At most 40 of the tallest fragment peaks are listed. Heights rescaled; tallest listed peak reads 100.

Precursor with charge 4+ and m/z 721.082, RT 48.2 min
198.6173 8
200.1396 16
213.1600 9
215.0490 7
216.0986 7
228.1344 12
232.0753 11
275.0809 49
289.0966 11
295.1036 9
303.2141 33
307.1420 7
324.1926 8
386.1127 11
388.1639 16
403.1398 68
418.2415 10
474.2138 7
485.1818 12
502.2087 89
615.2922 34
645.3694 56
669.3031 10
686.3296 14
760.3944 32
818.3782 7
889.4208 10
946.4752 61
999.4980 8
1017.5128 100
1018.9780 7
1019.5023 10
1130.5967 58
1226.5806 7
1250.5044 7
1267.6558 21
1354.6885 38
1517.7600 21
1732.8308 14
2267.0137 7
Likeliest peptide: NC[Carbamidomethyl]QVIAC[Carbamidomethyl]STDSQYSHLAWDNLDRK
Chance of being right: 0.99
PTMs: carbamidomethylation on C2 and carbamidomethylation on C7
Monoisotopic mass: 2880.2919 Da
Explained intensity: 91%
Backbone bonds with an ion: 16 of 23
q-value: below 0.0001
Order taken from the database: N1-C2, C7-D10, S11-Q12, N20-L21, R23-K24
Fragment annotation:
  303.2141 y2 +RK
  418.2415 y3 +D
  645.3694 y5 +NL
  760.3944 y6 +D
  946.4752 y7 +W
  1017.5128 y8 +A
  1130.5967 y9 +L
  1267.6558 y10 +H
  1354.6885 y11 +S
  1517.7600 y12 +Y
  1732.8308 y14 +SQ
  2267.0137 y19
  275.0809 b2 +NC[Carbamidomethyl]
  403.1398 b3 +Q
  502.2087 b4 +V
  615.2922 b5 +I
  686.3296 b6 +A
  999.4980 y8-H2O
  386.1127 b3-NH3
  485.1818 b4-NH3
  669.3031 b6-NH3
  474.2138 a4
  200.1396 int(QV-CO)
  213.1600 int(VI)
  216.0986 int(SQ)
  228.1344 int(QV)
  232.0753 int(AC[Carbamidomethyl])
  289.0966 int(C[Carbamidomethyl]Q)
  388.1639 int(C[Carbamidomethyl]QV)

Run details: Biological source: Schistosoma mansoni. Sample details: material: esophageal fragment; time: adult, 45 days after mouse infection. Proteins were digested with trypsin.